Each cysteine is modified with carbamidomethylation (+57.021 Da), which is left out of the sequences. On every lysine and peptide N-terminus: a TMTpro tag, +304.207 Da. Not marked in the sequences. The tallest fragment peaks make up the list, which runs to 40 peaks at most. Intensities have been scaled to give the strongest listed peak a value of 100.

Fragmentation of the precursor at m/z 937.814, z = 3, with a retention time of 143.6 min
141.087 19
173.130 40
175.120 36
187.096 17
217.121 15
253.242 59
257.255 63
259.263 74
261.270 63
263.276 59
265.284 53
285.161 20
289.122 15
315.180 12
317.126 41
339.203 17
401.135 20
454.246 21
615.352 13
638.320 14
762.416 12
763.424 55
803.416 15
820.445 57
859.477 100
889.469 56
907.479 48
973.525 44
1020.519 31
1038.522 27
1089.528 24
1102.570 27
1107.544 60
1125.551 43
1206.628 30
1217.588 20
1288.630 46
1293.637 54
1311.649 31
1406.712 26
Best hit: VSNSAGSMSVSLVADENPFAQGALR
P(correct): 99%
Close rivals: n/a
Modified residues: only the fixed ones
Formula: C113[13C]7H196N32[15N]2O41S
Monoisotopic mass: 2810.4193 Da
Intensity explained: 56%
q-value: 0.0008
Stretches of unproven order: V1-A5, V10-S11, L12-V13, A20-L24
Peak annotations:
141.087 19 ?
173.130 40 ?
175.120 36 y1
187.096 17 ?
217.121 15 ?
253.242 59 ?
257.255 63 ?
259.263 74 ?
261.270 63 ?
263.276 59 ?
265.284 53 ?
285.161 20 ?
289.122 15 ?
315.180 12 ?
317.126 41 ?
339.203 17 ?
401.135 20 ?
454.246 21 ?
615.352 13 y6
638.320 14 ?
762.416 12 y7
763.424 55 b5
803.416 15 b6-NH3
820.445 57 b6
859.477 100 y8
889.469 56 b7-H2O
907.479 48 b7
973.525 44 y9
1020.519 31 b8-H2O
1038.522 27 b8
1089.528 24 ?
1102.570 27 y10
1107.544 60 b9-H2O
1125.551 43 b9
1206.628 30 b10-H2O
1217.588 20 y11
1288.630 46 y12
1293.637 54 b11-H2O
1311.649 31 b11
1406.712 26 b12-H2O

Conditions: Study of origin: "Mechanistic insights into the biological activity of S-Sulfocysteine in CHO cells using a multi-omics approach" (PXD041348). Species: Cricetulus griseus. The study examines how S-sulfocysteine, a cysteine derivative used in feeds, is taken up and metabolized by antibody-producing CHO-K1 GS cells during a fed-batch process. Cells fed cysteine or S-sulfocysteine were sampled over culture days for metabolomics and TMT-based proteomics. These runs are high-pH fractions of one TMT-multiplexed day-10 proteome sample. The sample: run type: fraction series; strain: CHO-K1 GS; material: cells; extract: tryptic peptides, high pH reversed-phase fraction; fraction: fraction 3. The proteins had been digested by trypsin. Source instrument: timsTOF Pro.